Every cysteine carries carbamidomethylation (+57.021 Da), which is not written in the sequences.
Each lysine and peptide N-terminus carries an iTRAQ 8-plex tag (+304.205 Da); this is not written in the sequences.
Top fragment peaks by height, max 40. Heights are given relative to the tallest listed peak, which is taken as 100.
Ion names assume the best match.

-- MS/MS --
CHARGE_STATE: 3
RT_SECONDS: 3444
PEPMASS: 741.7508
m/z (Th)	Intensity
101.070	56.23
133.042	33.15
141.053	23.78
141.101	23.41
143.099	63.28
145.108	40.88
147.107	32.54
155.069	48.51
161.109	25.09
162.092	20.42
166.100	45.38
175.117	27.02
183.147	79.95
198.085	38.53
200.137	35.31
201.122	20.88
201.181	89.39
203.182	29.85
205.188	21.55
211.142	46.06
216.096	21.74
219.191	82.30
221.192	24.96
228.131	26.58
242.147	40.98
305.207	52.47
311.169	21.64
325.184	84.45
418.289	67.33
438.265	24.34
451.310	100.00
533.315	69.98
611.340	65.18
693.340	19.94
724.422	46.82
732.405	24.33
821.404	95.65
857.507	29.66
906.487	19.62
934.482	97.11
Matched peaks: 101.070 Imm-Q; 133.042 Imm-C(cam); 305.207 tag ion; 325.184 PIN internal; 418.289 b1; 438.265 LPIN internal; 451.310 y1; 533.315 b2; 611.340 y2; 693.340 b3; 724.422 y3; 821.404 b4; 906.487 a5; 934.482 b5
Proposed peptide: IDCQLPINLQLCK, 0.99
PTMs: only the fixed ones; Chemical formula: C83[13C]14H167N25[15N]2O27S2; Theoretical neutral mass: 2222.2377 Da; Precursor mass error: -3.2 ppm; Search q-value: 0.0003; Neutral mass: 2222.231 Da; Residues whose order the peaks leave open: P6-Q10

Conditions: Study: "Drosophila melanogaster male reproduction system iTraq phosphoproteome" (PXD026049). The sample was prepared from Drosophila melanogaster. The study asks how Wolbachia (wMel) infection changes the phosphoproteome of the male reproductive system of Drosophila melanogaster, in relation to spermatogenesis. Male reproductive systems from Wolbachia-infected flies and uninfected (Wolbachia-free) flies were compared in three biological replicates each using iTRAQ labelling and phosphopeptide enrichment. Conditions of this sample: material: male reproductive system (testis, accessory gland, ejaculatory duct, ejaculatory bulb); extract: TiO2 phosphopeptide enrichment; mixed conditions: Wolbachia wMel-infected and uninfected males, 3 replicates each. Proteolytic enzyme: trypsin. Fragmentation was carried out by HCD, with Q Exactive HF as the instrument.